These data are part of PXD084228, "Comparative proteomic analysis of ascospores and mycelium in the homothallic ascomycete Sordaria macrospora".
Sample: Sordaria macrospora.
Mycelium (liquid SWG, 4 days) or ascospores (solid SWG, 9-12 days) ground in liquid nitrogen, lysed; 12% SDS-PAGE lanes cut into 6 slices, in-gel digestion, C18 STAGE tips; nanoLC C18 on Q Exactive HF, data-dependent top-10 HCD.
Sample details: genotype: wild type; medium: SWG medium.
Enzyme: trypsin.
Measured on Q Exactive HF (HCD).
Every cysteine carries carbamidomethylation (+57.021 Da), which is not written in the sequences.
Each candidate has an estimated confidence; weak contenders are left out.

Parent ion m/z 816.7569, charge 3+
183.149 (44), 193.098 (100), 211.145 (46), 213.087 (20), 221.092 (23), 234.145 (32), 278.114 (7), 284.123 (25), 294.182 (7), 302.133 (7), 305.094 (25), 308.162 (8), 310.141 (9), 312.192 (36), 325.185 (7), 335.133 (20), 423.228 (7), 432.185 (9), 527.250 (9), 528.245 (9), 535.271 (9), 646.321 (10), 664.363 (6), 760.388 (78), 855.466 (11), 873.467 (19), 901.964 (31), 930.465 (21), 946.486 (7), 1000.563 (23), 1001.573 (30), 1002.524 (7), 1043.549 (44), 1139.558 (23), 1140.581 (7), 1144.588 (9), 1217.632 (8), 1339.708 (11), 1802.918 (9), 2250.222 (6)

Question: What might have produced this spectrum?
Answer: {"GYNPLTPPDLLQHEIPQTAESK": 0.99}

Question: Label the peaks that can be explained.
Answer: int PL-CO = 183.149, a2 = 193.098, int PL = 211.145, int PD = 213.087, b2 = 221.092, y2 = 234.145, int YN = 278.114, int TAE-H2O = 284.123, int PLT-H2O = 294.182, int TAE = 302.133, int PPD = 310.141, int PLT = 312.192, int NPL = 325.185, b3 = 335.133, b4 = 432.185, b5-NH3 = 528.245, y5 = 535.271, b6 = 646.321, int PPDLLQ = 664.363, y7 = 760.388, y8-H2O = 855.466, y8 = 873.467, y16++ = 901.964, y9 = 1002.524, b19++ = 1043.549, y10 = 1139.558, y16 = 1802.918

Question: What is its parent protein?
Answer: Phospho-2-dehydro-3-deoxyheptonate aldolase (SMACR_08477, A0A8S8ZI64), residues 25 to 46.

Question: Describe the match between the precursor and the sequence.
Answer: The calculated m/z equals 816.7517; accordingly, the error equals +6.4 ppm.

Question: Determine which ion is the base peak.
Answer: Assignment for m/z 193.098: a2, i.e. the first 2 residues (GY), charge 1+, minus CO.

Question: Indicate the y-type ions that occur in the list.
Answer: y2, y5, y7, y8, y9, y10 and y16.